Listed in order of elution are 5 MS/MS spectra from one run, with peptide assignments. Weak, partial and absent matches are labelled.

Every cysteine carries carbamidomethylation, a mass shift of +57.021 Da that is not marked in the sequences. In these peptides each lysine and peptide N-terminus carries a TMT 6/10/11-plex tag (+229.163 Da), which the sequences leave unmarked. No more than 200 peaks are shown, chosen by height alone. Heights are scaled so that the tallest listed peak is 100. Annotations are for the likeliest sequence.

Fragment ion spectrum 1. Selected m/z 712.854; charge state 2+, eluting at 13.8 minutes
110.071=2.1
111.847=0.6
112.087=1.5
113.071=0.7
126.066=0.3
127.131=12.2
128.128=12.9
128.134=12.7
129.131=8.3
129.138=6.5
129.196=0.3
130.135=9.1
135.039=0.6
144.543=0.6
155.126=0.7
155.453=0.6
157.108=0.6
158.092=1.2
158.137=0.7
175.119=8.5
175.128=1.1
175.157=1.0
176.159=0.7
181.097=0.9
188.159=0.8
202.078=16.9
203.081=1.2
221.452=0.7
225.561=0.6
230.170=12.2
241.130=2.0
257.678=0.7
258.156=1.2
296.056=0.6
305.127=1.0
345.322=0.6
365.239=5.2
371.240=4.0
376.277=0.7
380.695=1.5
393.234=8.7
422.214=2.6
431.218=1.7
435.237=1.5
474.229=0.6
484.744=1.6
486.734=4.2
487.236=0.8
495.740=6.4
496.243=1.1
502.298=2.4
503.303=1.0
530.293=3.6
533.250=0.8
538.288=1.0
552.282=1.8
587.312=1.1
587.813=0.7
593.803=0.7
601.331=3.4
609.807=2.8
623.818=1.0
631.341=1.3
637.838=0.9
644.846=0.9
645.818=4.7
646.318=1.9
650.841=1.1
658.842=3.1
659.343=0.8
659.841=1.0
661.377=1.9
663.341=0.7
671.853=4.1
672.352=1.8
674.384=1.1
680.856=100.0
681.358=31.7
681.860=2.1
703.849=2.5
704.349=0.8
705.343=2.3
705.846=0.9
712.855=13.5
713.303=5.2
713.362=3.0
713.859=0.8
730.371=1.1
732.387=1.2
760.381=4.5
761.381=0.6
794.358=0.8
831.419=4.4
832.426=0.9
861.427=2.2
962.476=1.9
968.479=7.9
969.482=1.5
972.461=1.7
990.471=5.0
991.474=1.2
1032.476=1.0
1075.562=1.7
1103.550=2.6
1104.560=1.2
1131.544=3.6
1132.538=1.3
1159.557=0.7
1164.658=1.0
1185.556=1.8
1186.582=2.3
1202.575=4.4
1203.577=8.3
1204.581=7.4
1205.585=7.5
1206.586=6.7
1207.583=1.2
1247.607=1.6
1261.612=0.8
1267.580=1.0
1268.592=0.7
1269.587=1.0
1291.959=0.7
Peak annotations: 110.071 = immonium H; 112.087 = immonium R-NH3; 127.131 = tag reporter; 128.128 = tag reporter; 128.134 = tag reporter; 129.131 = tag reporter; 129.138 = tag reporter; 130.135 = tag reporter; 157.108 = y1-H2O; 158.092 = y1-NH3; 175.119 = y1; 230.170 = intact tag; 258.156 = y2-CH4SO; 305.127 = y2-NH3; 365.239 = a1; 371.240 = y3-CH4SO; 380.695 = b4++; 393.234 = b1; 422.214 = b5-H2O++; 431.218 = b5++; 435.237 = y3; 486.734 = b6-H2O++; 487.236 = b6-H2O++ 13C; 495.740 = b6++; 496.243 = b6++ 13C; 502.298 = a2; 503.303 = a2 13C; 530.293 = b2; 552.282 = b7++; 601.331 = y5-CH4SO; 631.341 = b3; 680.856 = p-CH4SO++; 681.358 = p-CH4SO++ 13C; 681.860 = p-CH4SO++ 13C2; 703.849 = p-H2O++; 704.349 = p-H2O++ 13C; 712.855 = p++; 713.362 = p++ 13C; 713.859 = p++ 13C2; 730.371 = y6-CH4SO; 732.387 = a4; 760.381 = b4; 761.381 = b4 13C; 831.419 = y7-CH4SO; 832.426 = y7-CH4SO 13C; 861.427 = b5; 962.476 = a6; 968.479 = y8-CH4SO; 969.482 = y8-CH4SO 13C; 972.461 = b6-H2O; 990.471 = b6; 991.474 = b6 13C; 1032.476 = y8; 1075.562 = a7; 1103.550 = b7; 1104.560 = b7 13C
Best match: YHTETELM(+15.99)R
Assignment confidence: 90%

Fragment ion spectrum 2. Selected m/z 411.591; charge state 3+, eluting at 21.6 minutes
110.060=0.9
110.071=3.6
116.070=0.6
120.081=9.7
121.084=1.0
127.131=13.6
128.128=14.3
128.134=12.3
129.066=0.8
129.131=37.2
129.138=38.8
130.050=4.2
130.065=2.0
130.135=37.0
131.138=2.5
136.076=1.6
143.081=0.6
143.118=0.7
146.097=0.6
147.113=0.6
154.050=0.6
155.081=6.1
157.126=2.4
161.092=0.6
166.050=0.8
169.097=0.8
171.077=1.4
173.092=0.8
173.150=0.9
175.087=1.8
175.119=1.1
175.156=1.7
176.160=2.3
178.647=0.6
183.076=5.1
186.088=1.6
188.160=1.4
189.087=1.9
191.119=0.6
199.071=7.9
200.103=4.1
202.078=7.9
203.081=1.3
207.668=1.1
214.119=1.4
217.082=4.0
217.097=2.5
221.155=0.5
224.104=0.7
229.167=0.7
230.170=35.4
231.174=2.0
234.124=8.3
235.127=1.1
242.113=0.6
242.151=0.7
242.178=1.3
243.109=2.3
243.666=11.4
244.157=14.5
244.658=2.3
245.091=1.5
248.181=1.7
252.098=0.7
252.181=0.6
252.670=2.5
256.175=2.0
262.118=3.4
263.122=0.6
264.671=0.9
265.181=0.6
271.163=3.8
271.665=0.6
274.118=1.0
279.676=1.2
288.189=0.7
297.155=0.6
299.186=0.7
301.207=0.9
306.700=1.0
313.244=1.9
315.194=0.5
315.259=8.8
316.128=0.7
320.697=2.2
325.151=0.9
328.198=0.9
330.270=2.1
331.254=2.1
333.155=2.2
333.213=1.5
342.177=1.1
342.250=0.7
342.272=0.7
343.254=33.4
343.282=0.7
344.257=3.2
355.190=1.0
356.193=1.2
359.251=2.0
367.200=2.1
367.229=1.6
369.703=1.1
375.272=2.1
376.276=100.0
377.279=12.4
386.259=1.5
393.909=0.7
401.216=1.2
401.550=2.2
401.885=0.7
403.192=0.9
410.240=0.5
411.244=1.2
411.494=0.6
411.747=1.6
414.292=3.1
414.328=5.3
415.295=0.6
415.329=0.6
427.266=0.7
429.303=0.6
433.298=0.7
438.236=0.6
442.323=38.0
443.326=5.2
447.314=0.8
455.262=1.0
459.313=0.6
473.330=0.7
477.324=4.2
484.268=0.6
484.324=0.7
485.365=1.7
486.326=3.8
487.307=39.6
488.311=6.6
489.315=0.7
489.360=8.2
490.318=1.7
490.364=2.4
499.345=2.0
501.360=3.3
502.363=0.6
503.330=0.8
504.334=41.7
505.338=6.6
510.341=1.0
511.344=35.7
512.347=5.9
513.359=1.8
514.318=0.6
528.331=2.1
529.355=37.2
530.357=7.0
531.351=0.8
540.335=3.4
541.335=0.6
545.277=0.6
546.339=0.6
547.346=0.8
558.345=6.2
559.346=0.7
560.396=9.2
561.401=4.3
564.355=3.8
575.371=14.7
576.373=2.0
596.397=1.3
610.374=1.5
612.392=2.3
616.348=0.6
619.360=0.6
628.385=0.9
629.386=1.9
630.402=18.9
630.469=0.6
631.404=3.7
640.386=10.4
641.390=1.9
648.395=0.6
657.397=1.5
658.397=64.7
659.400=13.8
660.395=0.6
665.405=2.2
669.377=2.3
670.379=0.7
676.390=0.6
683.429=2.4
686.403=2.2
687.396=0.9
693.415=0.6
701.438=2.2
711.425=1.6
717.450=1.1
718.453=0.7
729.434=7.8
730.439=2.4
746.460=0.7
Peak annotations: 127.131 = tag reporter; 128.128 = tag reporter; 128.134 = tag reporter; 129.131 = tag reporter; 129.138 = tag reporter; 130.135 = tag reporter; 131.138 = tag reporter; 189.087 = int. SE-CO; 199.071 = int. SE-H2O; 200.103 = int. AQ; 217.082 = int. SE; 230.170 = intact tag; 231.174 = intact tag 13C; 244.157 = y2-NH3++; 244.658 = y2-NH3++ 13C; 252.670 = y2++; 279.676 = y3-NH3++; 288.189 = y3++; 315.259 = a1; 343.254 = b1; 344.257 = b1 13C; 359.251 = y1-NH3; 376.276 = y1; 377.279 = y1 13C; 414.328 = a2; 415.329 = a2 13C; 442.323 = b2; 443.326 = b2 13C; 486.326 = y2-H2O; 487.307 = y2-NH3; 488.311 = y2-NH3 13C; 489.315 = y2-NH3 13C2; 501.360 = a3; 502.363 = a3 13C; 504.334 = y2; 505.338 = y2 13C; 511.344 = b3-H2O; 512.347 = b3-H2O 13C; 529.355 = b3; 530.357 = b3 13C; 558.345 = y3-NH3; 559.346 = y3-NH3 13C; 575.371 = y3; 576.373 = y3 13C; 630.402 = a4; 631.404 = a4 13C; 640.386 = b4-H2O; 641.390 = b4-H2O 13C; 658.397 = b4; 659.400 = b4 13C; 686.403 = y4-H2O; 701.438 = a5; 711.425 = b5-H2O; 729.434 = b5; 730.439 = b5 13C
Best match: LVSEAQK
Assignment confidence: 85%
Alternative assignments: another sequence or form, 15%

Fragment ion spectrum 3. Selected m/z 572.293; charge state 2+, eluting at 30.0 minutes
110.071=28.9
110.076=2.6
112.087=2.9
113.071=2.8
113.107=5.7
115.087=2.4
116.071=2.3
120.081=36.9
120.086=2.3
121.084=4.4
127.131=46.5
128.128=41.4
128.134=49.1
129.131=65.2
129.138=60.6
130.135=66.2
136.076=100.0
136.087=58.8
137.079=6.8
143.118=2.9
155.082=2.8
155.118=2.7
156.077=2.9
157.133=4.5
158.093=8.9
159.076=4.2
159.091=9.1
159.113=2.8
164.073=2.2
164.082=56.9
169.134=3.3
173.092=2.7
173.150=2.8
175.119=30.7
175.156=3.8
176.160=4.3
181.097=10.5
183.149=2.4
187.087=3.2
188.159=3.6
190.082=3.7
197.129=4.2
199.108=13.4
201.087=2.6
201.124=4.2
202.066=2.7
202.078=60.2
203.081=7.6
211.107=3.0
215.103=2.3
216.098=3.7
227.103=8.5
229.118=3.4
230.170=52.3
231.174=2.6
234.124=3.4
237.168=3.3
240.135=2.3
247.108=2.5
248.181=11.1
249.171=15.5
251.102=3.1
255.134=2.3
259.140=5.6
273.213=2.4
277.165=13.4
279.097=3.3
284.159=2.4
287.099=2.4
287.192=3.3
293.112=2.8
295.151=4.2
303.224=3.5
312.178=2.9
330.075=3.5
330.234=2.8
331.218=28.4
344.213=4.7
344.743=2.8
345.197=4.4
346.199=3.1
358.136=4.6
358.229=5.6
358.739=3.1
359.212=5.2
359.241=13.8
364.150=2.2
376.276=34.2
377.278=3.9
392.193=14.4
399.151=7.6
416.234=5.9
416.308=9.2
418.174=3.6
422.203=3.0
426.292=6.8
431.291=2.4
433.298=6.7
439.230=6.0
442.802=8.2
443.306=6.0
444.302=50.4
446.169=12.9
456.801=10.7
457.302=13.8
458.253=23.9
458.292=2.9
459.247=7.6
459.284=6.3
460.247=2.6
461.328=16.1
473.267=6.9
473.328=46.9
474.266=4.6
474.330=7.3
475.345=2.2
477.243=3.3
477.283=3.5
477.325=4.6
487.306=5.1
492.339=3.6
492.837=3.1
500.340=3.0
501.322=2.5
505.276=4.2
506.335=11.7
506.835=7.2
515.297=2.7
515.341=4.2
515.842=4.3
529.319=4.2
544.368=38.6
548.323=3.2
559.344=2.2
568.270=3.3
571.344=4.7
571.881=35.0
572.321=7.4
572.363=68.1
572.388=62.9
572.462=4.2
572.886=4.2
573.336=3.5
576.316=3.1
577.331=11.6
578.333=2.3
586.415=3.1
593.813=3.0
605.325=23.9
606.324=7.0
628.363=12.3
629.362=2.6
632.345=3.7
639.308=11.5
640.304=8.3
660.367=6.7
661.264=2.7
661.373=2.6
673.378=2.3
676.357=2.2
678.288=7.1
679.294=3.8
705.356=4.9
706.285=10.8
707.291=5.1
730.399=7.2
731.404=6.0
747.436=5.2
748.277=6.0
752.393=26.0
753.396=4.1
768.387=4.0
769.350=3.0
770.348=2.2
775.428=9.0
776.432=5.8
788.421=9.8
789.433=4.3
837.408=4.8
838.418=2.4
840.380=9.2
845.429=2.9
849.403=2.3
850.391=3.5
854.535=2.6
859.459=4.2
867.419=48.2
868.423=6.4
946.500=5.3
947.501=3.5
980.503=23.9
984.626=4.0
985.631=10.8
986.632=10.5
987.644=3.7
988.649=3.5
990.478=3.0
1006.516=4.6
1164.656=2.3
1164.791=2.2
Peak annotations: none
Best match: unknown

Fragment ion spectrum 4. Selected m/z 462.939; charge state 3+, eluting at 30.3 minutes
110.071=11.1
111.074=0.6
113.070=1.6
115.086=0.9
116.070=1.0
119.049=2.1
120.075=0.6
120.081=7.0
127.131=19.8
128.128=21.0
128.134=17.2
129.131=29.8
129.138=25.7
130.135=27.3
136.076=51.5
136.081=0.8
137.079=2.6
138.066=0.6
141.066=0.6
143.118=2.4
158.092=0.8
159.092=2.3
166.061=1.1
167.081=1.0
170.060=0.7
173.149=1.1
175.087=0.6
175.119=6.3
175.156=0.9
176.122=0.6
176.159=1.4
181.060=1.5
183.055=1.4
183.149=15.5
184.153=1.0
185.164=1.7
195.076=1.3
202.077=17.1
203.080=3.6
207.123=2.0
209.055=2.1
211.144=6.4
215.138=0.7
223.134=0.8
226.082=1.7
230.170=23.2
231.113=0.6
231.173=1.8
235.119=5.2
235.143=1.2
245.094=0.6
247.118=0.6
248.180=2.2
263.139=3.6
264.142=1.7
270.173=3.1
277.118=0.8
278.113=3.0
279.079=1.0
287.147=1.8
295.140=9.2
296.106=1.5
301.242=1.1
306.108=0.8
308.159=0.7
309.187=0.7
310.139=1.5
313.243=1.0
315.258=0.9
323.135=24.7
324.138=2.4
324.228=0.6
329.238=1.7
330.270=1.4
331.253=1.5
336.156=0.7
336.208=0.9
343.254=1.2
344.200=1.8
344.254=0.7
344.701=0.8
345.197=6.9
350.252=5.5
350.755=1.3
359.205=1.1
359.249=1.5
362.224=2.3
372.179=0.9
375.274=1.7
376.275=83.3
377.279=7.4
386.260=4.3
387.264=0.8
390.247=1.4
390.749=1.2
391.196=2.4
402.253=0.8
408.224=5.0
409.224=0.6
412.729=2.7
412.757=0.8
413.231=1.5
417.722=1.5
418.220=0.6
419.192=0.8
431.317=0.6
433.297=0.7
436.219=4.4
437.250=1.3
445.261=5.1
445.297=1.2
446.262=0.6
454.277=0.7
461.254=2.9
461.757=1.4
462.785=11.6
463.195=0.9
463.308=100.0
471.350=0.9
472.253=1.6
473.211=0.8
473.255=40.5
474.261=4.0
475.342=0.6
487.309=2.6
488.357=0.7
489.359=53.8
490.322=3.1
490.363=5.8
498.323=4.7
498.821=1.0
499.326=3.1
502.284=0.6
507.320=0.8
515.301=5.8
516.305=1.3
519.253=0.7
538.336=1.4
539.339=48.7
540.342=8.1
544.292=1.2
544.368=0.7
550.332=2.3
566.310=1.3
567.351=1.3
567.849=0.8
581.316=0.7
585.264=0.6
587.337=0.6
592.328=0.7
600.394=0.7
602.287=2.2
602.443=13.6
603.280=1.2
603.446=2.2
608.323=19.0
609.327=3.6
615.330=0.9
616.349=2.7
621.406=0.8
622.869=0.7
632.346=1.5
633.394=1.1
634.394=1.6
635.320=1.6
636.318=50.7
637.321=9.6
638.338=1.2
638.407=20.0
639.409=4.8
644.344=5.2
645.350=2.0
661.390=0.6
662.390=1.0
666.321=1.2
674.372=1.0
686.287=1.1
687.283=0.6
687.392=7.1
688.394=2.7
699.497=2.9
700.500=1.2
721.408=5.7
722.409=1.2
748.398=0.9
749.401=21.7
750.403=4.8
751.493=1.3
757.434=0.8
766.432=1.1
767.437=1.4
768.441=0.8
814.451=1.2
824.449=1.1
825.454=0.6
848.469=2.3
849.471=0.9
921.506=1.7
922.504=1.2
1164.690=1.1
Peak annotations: 127.131 = tag reporter; 128.128 = tag reporter; 128.134 = tag reporter; 129.131 = tag reporter; 129.138 = tag reporter; 130.135 = tag reporter; 136.076 = immonium Y; 137.079 = immonium Y 13C; 230.170 = intact tag; 231.173 = intact tag 13C; 235.143 = int. VY-CO; 263.139 = int. VY; 270.173 = y2++; 345.197 = b1; 359.249 = y1-NH3; 376.275 = y1; 377.279 = y1 13C; 445.261 = a2; 446.262 = a2 13C; 473.255 = b2; 474.261 = b2 13C; 539.339 = y2; 540.342 = y2 13C; 608.323 = a3; 609.327 = a3 13C; 636.318 = b3; 637.321 = b3 13C; 638.407 = y3; 639.409 = y3 13C; 721.408 = a4; 722.409 = a4 13C; 749.401 = b4; 750.403 = b4 13C; 751.493 = y4; 848.469 = b5; 849.471 = b5 13C
Best match: DQYLVYK
Assignment confidence: 85%
Alternative assignments: another sequence or form, 15%

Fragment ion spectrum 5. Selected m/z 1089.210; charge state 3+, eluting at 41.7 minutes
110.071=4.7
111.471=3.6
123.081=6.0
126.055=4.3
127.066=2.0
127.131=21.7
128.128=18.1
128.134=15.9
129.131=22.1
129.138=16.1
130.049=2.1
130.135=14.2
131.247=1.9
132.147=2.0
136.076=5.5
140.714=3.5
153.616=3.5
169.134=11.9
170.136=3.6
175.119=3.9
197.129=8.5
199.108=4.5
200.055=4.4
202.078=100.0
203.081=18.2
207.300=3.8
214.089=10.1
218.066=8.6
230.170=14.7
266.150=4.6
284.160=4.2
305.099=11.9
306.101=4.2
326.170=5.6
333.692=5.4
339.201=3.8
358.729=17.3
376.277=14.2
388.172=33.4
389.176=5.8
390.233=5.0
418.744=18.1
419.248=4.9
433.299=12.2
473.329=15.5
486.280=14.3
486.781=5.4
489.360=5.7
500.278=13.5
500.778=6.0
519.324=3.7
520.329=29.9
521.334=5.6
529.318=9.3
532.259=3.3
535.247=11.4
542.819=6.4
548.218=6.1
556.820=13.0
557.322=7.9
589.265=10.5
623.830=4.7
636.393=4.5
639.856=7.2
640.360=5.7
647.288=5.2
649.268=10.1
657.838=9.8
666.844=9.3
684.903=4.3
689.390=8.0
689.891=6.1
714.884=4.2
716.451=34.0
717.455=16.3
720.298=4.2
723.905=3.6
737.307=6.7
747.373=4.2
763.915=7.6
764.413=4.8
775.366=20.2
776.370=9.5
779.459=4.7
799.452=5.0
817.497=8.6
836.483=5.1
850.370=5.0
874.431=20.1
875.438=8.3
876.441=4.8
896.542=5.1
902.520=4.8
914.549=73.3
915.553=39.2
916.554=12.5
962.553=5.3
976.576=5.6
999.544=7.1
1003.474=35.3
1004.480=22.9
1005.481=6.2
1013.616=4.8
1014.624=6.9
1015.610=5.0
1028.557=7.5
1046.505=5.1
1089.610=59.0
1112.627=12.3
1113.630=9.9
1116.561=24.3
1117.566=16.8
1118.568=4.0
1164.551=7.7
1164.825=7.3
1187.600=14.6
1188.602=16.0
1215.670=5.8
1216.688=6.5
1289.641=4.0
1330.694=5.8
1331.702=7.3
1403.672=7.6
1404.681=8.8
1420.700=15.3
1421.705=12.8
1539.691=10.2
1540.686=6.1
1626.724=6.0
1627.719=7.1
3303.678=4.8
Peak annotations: 110.071 = immonium H; 127.131 = tag reporter; 128.128 = tag reporter; 128.134 = tag reporter; 129.131 = tag reporter; 129.138 = tag reporter; 130.135 = tag reporter; 136.076 = immonium Y; 175.119 = y1; 230.170 = intact tag; 333.692 = b4++; 390.233 = b5++; 418.744 = b6++; 419.248 = b6++ 13C; 500.278 = b7++; 500.778 = b7++ 13C; 529.318 = b3; 535.247 = y5; 556.820 = b8++; 557.322 = b8++ 13C; 639.856 = b10-H2O++; 640.360 = b10-H2O++ 13C; 689.390 = b11-H2O++; 689.891 = b11-H2O++ 13C; 737.307 = y7; 763.915 = b12++; 764.413 = b12++ 13C; 779.459 = b5; 836.483 = b6; 999.544 = b7; 1112.627 = b8; 1113.630 = b8 13C; 1164.551 = y11; 1539.691 = y14; 1540.686 = y14 13C; 1626.724 = y15; 1627.719 = y15 13C
Best match: LADHIGYLPSVMISPYDSNLISDSGESR
Assignment confidence: 90%

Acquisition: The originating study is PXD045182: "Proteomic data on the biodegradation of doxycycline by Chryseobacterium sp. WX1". Organism: Chryseobacterium sp. P567. Experimental condition: strain: WX1; material: cells; time: 24 h; medium: doxycycline degradation medium. Protease for the digest: trypsin. Spectra from Orbitrap Exploris 480, fragmentation method HCD.